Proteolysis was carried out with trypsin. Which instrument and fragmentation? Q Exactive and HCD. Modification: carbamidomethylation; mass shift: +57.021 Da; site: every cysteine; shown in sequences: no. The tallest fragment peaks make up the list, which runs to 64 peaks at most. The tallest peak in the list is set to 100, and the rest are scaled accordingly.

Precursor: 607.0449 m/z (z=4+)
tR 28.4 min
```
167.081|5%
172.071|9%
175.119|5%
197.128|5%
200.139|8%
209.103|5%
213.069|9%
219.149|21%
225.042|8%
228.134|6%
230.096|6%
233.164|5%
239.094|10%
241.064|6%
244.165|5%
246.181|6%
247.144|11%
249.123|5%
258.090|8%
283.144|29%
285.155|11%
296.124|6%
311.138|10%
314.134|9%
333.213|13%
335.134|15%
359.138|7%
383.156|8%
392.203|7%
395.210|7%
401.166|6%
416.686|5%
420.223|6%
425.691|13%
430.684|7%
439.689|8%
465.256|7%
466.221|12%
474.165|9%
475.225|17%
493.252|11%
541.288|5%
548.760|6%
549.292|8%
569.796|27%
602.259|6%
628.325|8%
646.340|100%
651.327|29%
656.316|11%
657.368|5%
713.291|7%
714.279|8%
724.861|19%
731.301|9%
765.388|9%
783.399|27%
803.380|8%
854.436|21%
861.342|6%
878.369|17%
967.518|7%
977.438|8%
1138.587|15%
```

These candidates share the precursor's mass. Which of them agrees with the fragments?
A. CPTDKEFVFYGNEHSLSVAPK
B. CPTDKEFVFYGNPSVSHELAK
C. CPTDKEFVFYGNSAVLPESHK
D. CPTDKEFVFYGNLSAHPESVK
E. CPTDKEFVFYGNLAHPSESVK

Option E: CPTDKEFVFYGNLAHPSESVK. b and y ions matched to peaks: 15 for A, 14 for B, 14 for C, 17 for D and 21 for E.

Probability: 0.99
Peak identities:
246.181,y2
333.213,y3
549.292,y5
646.340,y6
783.399,y7
392.203,y7^2
854.436,y8
967.518,y9
541.288,y10^2
1138.587,y11
569.796,y11^2
651.327,y12^2
724.861,y13^2
258.090,b2
359.138,b3
474.165,b4
602.259,b5
731.301,b6
878.369,b7
439.689,b7^2
977.438,b8
628.325,y6-18
765.388,y7-18
713.291,b6-18
714.279,b6-17
861.342,b7-17
430.684,b7-18^2
230.096,a2
172.071,internal GN
200.139,internal NL-28
209.103,internal AH
219.149,internal FV-28
228.134,internal NL
247.144,internal FV
283.144,internal FY-28
285.155,internal GNL
296.124,internal PTD-18
311.138,internal FY
314.134,internal PTD
335.134,internal YGN
401.166,internal PSES